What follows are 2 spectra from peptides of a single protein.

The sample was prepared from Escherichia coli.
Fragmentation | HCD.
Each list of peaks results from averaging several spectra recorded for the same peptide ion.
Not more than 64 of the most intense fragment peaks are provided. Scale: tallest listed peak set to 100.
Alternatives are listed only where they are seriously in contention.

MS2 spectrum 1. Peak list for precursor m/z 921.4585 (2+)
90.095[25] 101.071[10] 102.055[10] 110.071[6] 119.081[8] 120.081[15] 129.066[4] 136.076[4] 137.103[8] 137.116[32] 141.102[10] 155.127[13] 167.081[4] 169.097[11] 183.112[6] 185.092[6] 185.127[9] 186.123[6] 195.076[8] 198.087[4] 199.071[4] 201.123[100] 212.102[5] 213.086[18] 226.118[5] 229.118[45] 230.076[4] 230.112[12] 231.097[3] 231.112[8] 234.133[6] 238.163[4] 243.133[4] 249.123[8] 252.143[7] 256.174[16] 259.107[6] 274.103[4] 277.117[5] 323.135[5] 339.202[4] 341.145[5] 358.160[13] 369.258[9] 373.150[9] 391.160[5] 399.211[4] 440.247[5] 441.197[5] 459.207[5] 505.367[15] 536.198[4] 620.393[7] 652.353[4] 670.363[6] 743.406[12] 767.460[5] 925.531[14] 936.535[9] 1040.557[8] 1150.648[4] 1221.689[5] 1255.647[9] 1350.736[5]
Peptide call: DLETQSQDGTFDK[Label:13C(6)15N(2)]LTK[Label:13C(6)15N(2)] (prob. 99%)
Labelled peaks:
101.071: imm Q
102.055: imm E
120.081: imm F
137.116: y1-H2O+
155.127: y1+
201.123: a2+
212.102: TQ-H2O internal
213.086: ET-H2O internal
229.118: b2+
230.112: TQ internal
231.097: ET internal
231.112: TF-H2O internal
238.163: y2-H2O+
243.133: LE internal
249.123: TF internal
252.143: DK[Label:13C(6)15N(2)] internal
256.174: y2+
274.103: DGT internal
358.160: b3+
369.258: y3+
399.211: FDK[Label:13C(6)15N(2)] internal
441.197: b4-H2O+
459.207: b4+
505.367: y4+
620.393: y5+
767.460: y6+
925.531: y8+
1040.557: y9+
1255.647: y11+

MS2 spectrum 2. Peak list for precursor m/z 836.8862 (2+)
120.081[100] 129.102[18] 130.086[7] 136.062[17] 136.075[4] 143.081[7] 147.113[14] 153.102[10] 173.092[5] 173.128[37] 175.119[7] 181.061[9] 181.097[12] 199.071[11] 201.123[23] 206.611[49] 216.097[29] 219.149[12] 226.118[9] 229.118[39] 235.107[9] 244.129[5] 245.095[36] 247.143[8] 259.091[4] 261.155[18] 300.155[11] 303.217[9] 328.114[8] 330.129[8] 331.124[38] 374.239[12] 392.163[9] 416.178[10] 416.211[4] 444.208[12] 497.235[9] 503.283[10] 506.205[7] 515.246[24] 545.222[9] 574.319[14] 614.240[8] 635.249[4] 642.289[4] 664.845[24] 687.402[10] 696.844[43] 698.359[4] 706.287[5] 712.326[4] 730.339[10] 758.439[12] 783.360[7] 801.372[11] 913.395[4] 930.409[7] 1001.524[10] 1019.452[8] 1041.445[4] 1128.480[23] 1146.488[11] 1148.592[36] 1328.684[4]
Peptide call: T[Phospho]VPM[Oxidation]FNEALAELNK (prob. 99%)
Labelled peaks:
120.081: imm F
129.102: y1-H2O+
130.086: y1-NH3+
147.113: y1+
244.129: y2-NH3+
261.155: y2+
374.239: y3+
392.163: PM[Oxidation]F internal
503.283: y4+
506.205: PM[Oxidation]FN internal
574.319: y5+
635.249: PM[Oxidation]FNE internal
664.845: y12-CH4SO++
687.402: y6+
696.844: y12++
706.287: PM[Oxidation]FNEA internal
758.439: y7+
1001.524: y9+
1148.592: y10+
1328.684: y12-CH4SO+

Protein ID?
Small ribosomal subunit protein uS2 (rpsB, P0A7V0).

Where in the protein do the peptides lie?
TVPMFNEALAELNK (46-59), DLETQSQDGTFDKLTK (116-131).

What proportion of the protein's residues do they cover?
30/241 residues (12%).